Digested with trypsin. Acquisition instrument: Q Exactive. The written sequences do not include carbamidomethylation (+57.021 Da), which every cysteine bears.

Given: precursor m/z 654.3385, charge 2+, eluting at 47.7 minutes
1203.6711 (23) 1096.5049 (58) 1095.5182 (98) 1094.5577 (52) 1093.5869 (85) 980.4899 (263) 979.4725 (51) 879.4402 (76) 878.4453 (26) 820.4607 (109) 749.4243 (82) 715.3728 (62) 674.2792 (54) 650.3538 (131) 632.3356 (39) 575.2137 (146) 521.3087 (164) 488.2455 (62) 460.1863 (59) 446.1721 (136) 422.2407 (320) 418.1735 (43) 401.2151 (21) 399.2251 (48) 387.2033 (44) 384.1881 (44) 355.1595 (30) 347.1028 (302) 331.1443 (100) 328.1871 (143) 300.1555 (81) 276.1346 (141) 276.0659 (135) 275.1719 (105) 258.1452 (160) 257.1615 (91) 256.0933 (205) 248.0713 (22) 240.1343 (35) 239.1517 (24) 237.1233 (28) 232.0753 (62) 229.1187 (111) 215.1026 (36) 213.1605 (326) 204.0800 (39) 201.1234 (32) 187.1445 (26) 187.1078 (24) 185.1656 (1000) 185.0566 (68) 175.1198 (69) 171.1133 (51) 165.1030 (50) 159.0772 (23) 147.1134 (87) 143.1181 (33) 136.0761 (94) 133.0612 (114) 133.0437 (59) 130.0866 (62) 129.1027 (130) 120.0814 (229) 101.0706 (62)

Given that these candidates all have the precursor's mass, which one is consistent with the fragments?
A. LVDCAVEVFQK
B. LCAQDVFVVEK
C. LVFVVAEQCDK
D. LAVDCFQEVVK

The answer is LVDCAVEVFQK, option A. b and y ions matched in the spectrum: 11 for A, 1 for B, 3 for C and 3 for D.

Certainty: 99%
What each peak is: y1 at 147.1134, y2 at 275.1719, y3 at 422.2407, y4 at 521.3087, y5 at 650.3538, y6 at 749.4243, y7 at 820.4607, y8 at 980.4899, y9 at 1095.5182, b2 at 213.1605, b3 at 328.1871, y1-H2O at 129.1027, y1-NH3 at 130.0866, y2-H2O at 257.1615, y2-NH3 at 258.1452, a2 at 185.1656, internal-AV-CO at 143.1181, internal-AV at 171.1133, internal-VD-CO at 187.1078, internal-VE-CO at 201.1234, internal-CA-CO at 204.0800, internal-VD at 215.1026, internal-VE at 229.1187, internal-CA at 232.0753, internal-DC-CO at 248.0713, internal-DC at 276.0659, internal-FQ at 276.1346, internal-AVE at 300.1555, internal-CAV at 331.1443, internal-DCA at 347.1028, internal-AVEV at 399.2251, internal-VDCA at 446.1721, internal-CAVE at 460.1863, imm Q at 101.0706, imm F at 120.0814, imm C(cam) at 133.0437
Likely interfering peptide: VLITYNISPER/2 at m/z 652.87, with y1 at 175.1198, y3 at 401.2151, y4 at 488.2455, y6 at 715.3728, y7 at 878.4453